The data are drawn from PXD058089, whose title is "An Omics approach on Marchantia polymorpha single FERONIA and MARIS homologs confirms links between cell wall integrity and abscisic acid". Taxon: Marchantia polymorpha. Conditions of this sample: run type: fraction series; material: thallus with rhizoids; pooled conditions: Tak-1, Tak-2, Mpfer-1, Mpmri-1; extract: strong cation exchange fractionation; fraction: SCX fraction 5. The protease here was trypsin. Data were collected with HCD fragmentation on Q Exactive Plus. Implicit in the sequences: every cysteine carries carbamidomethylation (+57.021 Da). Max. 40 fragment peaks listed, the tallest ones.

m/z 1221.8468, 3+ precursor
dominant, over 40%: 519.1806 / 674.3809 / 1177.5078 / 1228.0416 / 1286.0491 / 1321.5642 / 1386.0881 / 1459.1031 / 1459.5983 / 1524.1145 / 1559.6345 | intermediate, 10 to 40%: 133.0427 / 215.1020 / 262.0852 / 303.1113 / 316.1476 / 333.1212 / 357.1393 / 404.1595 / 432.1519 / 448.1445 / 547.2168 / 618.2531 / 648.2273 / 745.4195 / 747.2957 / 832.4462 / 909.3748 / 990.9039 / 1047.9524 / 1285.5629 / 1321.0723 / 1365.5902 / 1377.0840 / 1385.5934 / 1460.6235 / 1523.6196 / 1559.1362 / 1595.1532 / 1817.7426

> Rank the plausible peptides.
VDTCAAEFEADTPYLYSSYDDECESAPTSNKK - 99%

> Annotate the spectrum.
674.3809 = y6, 745.4195 = y7, 832.4462 = y8, 1365.5902 = y12, 1817.7426 = y16, 909.3748 = y16^2, 990.9039 = y17^2, 1177.5078 = y20^2, 1228.0416 = y21^2, 1285.5629 = y22^2, 1321.0723 = y23^2, 1385.5934 = y24^2, 1459.1031 = y25^2, 1523.6196 = y26^2, 1559.1362 = y27^2, 215.1020 = b2, 316.1476 = b3, 547.2168 = b5, 618.2531 = b6, 747.2957 = b7, 1377.0840 = y24-NH3^2, 262.0852 = internal TC, 303.1113 = internal CAA, 333.1212 = internal TCA, 404.1595 = internal TCAA, 432.1519 = internal CAAE, 448.1445 = internal DTCA, 133.0427 = immonium C(cam), 1321.5642 = y23^2 M+1, 1386.0881 = y24^2 M+1, 1459.5983 = y25^2 M+1, 1524.1145 = y26^2 M+1, 1559.6345 = y27^2 M+1

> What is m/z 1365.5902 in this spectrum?
m/z 1365.5902, ion y12, the last 12 residues (DECESAPTSNKK), charge 1+.

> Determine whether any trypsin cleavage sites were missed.
1 found, after K31.

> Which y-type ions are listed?
y6, y7, y8, y12, y16, y17, y20, y21, y22, y23, y24, y25, y26 and y27.